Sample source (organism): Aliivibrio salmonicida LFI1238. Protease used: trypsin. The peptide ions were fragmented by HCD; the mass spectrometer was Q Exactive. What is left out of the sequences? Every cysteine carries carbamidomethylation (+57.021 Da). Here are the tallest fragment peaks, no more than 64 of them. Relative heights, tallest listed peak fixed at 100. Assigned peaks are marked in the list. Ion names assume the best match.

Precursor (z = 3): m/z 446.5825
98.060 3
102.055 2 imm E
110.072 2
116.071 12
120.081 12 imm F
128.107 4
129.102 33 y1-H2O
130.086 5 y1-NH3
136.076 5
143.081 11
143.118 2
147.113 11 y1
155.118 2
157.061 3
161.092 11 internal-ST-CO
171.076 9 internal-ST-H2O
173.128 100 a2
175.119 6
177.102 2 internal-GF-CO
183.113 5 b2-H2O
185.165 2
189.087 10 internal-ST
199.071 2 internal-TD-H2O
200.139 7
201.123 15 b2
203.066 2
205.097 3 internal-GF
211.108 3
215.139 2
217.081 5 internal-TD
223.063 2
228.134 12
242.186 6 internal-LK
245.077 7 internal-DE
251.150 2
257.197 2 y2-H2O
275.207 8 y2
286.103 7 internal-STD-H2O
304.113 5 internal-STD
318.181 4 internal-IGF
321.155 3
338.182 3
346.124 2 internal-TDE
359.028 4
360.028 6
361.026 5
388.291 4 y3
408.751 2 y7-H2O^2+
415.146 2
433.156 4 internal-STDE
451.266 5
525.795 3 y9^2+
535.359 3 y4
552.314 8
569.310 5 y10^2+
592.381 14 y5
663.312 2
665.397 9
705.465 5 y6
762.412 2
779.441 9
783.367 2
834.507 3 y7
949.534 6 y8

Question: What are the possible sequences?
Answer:
#1 SLSTDEIGFLKK (0.99)
Another precursor seems to contribute: INLTIYR, charge 2, m/z 446.77; its peaks: y1 at 175.12, b2 at 228.13, y2 at 338.18, y3 at 451.27, y4 at 552.31, y5 at 665.40, y6 at 779.44